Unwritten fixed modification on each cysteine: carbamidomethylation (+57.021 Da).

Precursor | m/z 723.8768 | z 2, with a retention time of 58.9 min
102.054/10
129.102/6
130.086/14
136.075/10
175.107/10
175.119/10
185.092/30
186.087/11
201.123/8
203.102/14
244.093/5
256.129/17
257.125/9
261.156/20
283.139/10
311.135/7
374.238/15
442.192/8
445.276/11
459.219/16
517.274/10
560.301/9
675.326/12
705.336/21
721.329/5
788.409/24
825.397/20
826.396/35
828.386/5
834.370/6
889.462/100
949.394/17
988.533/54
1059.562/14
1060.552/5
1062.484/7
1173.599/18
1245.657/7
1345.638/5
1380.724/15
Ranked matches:
* TTANAVTLDDALGGK	99%
Modified residues: none
Calculated mass: 1445.7362 Da
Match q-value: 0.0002
Source protein: Cytosol aminopeptidase (loopin-1, Q7K2S9)
Observed mass: 1445.739 Da
Stretches of unproven order: G13-K15
Interpreted peaks: 261.156 y3, 374.238 y4, 445.276 y5, 560.301 y6, 675.326 y7, 788.409 y8, 889.462 y9, 988.533 y10, 1059.562 y11, 1173.599 y12, 203.102 b2, 459.219 b5, 129.102 y1-H2O, 130.086 y1-NH3, 185.092 b2-H2O, 256.129 b3-H2O, 442.192 b5-NH3, 175.107 a2, 186.087 internal-AN, 201.123 internal-VT, 257.125 internal-ANA

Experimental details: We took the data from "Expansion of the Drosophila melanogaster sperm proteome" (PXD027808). Sample from Drosophila melanogaster. Cleaved with trypsin. Run on Q Exactive.